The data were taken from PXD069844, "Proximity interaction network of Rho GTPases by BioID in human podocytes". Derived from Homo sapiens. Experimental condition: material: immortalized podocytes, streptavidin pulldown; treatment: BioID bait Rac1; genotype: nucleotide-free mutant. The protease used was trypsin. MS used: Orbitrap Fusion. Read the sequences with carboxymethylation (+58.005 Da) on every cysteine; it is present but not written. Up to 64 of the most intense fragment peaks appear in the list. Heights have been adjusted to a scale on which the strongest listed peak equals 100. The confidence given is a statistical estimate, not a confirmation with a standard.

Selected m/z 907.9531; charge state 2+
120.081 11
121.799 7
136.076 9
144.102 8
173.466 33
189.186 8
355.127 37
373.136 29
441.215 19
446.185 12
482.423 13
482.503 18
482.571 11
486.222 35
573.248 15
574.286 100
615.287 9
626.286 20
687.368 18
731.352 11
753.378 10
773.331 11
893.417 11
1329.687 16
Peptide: (+27.99)-ESQISAEIELLPTNDK
P(correct): 40%
Ions assigned: 574.29 (y5), 687.37 (y6), 1329.69 (y12), 373.14 (b3), 486.22 (b4), 573.25 (b5), 773.33 (b7), 355.13 (b3-H2O), 626.29 (b6-H2O)